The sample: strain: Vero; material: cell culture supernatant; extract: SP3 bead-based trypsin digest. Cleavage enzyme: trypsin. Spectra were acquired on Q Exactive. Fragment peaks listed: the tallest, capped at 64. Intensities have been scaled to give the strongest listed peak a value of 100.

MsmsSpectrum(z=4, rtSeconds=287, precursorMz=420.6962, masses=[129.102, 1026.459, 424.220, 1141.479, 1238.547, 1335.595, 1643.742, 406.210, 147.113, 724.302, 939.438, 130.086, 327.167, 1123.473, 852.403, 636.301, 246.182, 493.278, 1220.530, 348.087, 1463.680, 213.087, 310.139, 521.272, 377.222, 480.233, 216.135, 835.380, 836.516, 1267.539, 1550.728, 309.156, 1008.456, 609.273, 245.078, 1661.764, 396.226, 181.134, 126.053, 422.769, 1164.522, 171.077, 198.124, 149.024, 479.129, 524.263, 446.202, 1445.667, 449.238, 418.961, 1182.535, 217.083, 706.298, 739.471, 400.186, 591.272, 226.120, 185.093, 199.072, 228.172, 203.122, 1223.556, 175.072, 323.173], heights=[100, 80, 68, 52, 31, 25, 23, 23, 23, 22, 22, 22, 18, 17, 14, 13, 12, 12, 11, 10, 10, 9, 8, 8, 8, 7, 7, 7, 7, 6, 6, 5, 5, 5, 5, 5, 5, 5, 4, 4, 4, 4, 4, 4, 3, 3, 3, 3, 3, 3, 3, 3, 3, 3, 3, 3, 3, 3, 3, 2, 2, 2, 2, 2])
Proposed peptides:
1) ESKPPDSSKDECMVK | high, 99%
Modifications: none | Elemental formula: C68H114N18O27S2 | Bond coverage: 14 of 14 | Protein match: Serotransferrin (TF, Q29443) | Measured neutral mass: 1678.756 Da | Stretches of unproven order: none
Fragment annotation: y1 = 147.113, y2 = 246.182, y3 = 377.222, y4 = 480.233, y5 = 609.273, y6 = 724.302, y7 = 852.403, y8 = 939.438, y9 = 1026.459, y10 = 1141.479, y11 = 1238.547, y12 = 1335.595, y13 = 1463.680, y14 = 1550.728, b2 = 217.083, y1-H2O = 129.102, y1-NH3 = 130.086, y2-H2O = 228.172, y5-H2O = 591.272, y6-H2O = 706.298, y7-NH3 = 835.380, y9-H2O = 1008.456, y10-H2O = 1123.473, y11-H2O = 1220.530, y13-H2O = 1445.667, b2-H2O = 199.072, b3-H2O = 327.167, b4-H2O = 424.220, b5-H2O = 521.272, b6-H2O = 636.301, b11-H2O = 1182.535, internal SS = 175.072, internal PD-CO = 185.093, internal SK-H2O = 198.124, internal PD = 213.087, internal SK = 216.135, internal DE = 245.078, internal PPD = 310.139, internal DEC = 348.087, internal DECM = 479.129